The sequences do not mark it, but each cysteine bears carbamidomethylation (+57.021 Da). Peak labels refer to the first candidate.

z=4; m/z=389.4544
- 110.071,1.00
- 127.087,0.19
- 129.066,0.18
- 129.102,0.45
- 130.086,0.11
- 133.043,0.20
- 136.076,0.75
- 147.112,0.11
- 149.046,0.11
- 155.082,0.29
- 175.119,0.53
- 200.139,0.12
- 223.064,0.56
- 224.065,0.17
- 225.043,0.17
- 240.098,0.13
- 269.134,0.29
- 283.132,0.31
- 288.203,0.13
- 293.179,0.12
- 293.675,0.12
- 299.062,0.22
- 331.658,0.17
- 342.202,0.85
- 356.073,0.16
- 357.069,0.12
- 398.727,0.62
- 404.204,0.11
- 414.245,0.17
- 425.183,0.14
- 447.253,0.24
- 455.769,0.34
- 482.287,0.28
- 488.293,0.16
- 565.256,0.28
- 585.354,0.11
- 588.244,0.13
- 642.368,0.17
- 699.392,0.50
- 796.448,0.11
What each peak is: 175.119 -> y1, 488.293 -> y5, 585.354 -> y6, 293.179 -> y6++, 642.368 -> y7, 699.392 -> y8, 796.448 -> y9, 398.727 -> y9++, 447.253 -> y10++, 565.256 -> b5, 283.132 -> b5++, 331.658 -> b6++, 414.245 -> y4-NH3, 127.087 -> internal PG-CO, 129.066 -> internal GA, 155.082 -> internal PG, 110.071 -> immonium H, 133.043 -> immonium C(cam)
Assignment: GLHCPPPPGGPGAGKR, probability 99%
Mods: only the fixed ones | Formula: C67H107N23O18S | Precursor mass error: -0.0 ppm | Explained intensity: 49% | Bonds covered: 8 of 15 | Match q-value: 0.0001 | Taxon: Homo sapiens | Observed mass: 1553.788 Da

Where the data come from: Source species: Homo sapiens. GFP-Trap immunoprecipitation from U2OS lysates, SDS-PAGE, and excision of gel bands. Proteins were reduced with TCEP, alkylated with chloroacetamide and digested with chymotrypsin. Analysed by nanoLC on an Orbitrap Fusion Lumos; phosphosites scored with Mascot/ptmRS. Sample conditions: strain: U2OS; material: cells; genotype: TMEM55B wild type-GFP expression (adenovirus); extract: GFP pull-down, gel band, chymotrypsin digest. Acquired on Orbitrap Fusion Lumos with HCD.